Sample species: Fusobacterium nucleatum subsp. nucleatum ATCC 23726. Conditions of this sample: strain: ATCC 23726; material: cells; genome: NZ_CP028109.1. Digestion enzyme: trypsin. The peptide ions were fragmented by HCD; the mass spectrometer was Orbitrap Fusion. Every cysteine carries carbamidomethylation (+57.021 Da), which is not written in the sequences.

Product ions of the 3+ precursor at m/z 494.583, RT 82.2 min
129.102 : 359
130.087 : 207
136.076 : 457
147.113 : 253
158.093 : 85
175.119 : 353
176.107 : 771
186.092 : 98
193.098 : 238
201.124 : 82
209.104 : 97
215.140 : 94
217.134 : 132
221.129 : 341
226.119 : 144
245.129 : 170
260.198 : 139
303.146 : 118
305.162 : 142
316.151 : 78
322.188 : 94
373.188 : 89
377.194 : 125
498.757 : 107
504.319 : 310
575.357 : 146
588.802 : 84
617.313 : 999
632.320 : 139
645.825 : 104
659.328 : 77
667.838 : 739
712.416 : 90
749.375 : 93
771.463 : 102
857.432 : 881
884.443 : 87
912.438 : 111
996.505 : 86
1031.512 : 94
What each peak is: 136.08 is imm. Y | 158.09 is y1-NH3 | 175.12 is y1 | 221.13 is a2 | 226.12 is int. PQ | 305.16 is y2-NH3 | 322.19 is y2 | 373.19 is int. PQF | 377.19 is int. GYR | 498.76 is y7-NH3^2 | 588.80 is y8^2 | 617.31 is y9^2 | 632.32 is y4 | 659.33 is y10-NH3^2 | 667.84 is y10^2 | 857.43 is y6 | 996.51 is y7-NH3
Best match: FTGYRPQFYFR - 0.99
Elemental formula: C73H96N18O16
Calculated mass: 1480.7252 Da
Intensity explained: 55%
Bond coverage: 7 of 10
Cleavage: one end was not made by the enzyme
Order not fixed by the main ion series: Y4-R5, P6-Q7, F8-Y9